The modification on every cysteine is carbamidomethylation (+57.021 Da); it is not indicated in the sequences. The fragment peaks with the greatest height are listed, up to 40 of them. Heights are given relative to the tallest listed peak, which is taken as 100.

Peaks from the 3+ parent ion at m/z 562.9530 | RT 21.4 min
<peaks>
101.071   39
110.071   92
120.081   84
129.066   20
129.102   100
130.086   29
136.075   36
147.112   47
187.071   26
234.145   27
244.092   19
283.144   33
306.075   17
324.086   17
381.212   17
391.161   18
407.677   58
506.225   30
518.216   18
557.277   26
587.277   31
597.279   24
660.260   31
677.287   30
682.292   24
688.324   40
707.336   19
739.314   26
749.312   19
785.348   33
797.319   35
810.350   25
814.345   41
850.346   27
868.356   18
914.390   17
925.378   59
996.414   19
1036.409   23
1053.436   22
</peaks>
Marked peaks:
147.112  y1 +K
234.145  y2 +S
381.212  y3 +F
597.279  b10++
129.102  y1-H2O
130.086  y1-NH3
707.336  y12-NH3++
120.081  b2-H2O++
557.277  precursor-NH3+++
101.071  imm. Q
110.071  imm. H
Putative IDs:
#1 KQQGLEENHELFSK [90%]
Formula: C73H115N21O25
Calculated monoisotopic mass: 1685.8373 Da
Intensity explained: 38%
Cleavages seen: 4 of 13
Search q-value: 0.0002
Source protein: Isoform 1 of Gamma-adducin (ADD3, Q9UEY8-2)
Residues: 572-585
Organism: Homo sapiens
Neutral mass: 1685.837 Da
Stretches of unproven order: K1-E10

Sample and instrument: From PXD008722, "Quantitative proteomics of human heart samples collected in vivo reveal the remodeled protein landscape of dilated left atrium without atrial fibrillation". The sample analysed here came from Homo sapiens. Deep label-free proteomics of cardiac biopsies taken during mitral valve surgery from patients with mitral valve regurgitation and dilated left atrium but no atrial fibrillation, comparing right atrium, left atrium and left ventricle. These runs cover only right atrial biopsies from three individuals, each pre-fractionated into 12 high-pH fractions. The sample: material: right atrium biopsy; clinical group: mitral valve regurgitation; fraction: 9. Protease for the digest: trypsin. Acquisition details: instrument Q Exactive, fragmentation HCD.